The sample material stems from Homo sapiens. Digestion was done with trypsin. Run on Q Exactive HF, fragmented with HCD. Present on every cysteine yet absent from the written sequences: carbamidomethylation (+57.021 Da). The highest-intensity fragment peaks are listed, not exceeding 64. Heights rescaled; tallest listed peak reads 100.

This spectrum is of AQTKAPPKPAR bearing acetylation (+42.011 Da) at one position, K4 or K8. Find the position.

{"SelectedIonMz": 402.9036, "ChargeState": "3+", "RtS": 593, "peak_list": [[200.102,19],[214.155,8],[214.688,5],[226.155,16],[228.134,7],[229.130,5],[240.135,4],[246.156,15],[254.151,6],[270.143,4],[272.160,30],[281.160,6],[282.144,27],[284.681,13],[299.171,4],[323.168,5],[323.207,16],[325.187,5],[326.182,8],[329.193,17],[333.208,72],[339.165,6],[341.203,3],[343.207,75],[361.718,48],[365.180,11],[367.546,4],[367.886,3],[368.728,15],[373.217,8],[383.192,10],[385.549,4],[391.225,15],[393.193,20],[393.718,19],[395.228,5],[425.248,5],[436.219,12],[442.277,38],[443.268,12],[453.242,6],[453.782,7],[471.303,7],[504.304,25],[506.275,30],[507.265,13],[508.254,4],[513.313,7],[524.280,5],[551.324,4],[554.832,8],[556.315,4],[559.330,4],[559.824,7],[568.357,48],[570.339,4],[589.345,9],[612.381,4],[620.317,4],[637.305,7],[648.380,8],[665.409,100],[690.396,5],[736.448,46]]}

Site assignment: K4 (AQTK[Acetyl]APPKPAR). For y(6)++ at 333.208, y(5)+ at 568.357 and y(6)+ at 665.409, K4 gives a match and placement on K8 gives none.

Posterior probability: 0.99
Fragment ions: 200.10 (b(2)+), 226.16 (internal PK), 229.13 (y(2)-NH3+), 246.16 (y(2)+), 254.15 (internal TK[Acetyl]-H2O), 272.16 (internal TK[Acetyl]), 284.68 (y(5)++), 323.21 (internal PPK), 326.18 (y(3)-NH3+), 333.21 (y(6)++), 343.21 (y(3)+), 368.73 (y(7)++), 453.24 (b(4)-H2O+), 453.78 (y(8)++), 471.30 (y(4)+), 504.30 (y(9)++), 524.28 (b(5)-H2O+), 551.32 (y(5)-NH3+), 559.33 (y(10)-H2O++), 559.82 (y(10)-NH3++), 568.36 (y(5)+), 648.38 (y(6)-NH3+), 665.41 (y(6)+), 736.45 (y(7)+)